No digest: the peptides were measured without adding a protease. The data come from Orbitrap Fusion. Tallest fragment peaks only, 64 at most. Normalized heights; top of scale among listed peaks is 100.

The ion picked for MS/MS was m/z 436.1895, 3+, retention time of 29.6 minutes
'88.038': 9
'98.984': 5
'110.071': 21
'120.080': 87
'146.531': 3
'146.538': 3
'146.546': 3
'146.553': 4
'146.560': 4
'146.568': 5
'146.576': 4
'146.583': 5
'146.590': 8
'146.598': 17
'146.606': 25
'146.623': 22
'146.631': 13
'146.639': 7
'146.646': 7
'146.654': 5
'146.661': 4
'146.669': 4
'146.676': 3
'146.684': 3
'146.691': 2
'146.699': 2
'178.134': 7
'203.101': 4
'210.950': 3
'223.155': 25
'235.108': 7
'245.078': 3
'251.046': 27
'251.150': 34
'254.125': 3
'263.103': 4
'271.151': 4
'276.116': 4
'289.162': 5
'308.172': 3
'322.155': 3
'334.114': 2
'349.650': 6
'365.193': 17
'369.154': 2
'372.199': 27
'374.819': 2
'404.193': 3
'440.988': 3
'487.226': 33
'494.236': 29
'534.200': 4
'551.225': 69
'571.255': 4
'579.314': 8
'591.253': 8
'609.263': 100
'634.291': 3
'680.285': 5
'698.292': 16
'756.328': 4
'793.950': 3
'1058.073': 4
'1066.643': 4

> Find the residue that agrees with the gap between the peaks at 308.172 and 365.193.
Gap of 57.021 observed, consistent with residue mass 57.021 for glycine (G).

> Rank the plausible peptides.
  HLGGEDFDNRM[Oxidation]	99%

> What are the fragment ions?
b6: 609.263
imm(F): 120.080
y4: 551.225
b2: 251.150
y4-64: 487.226
b5: 494.236
y3-64: 372.199
a2: 223.155
imm(H): 110.071
b4: 365.193
y5: 698.292
imm(D): 88.038
b6-18: 591.253
internal DF-28: 235.108
y5(2+): 349.650
y5-18: 680.285
b10(2+): 571.255
internal NR: 271.151
y4-17: 534.200
b7: 756.328
y4(2+): 276.116
internal DF: 263.103
y2: 322.155
y5-64: 634.291
internal ED: 245.078
b3: 308.172

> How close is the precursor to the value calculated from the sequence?
Against the calculated m/z of 436.1875, the error is +4.5 ppm.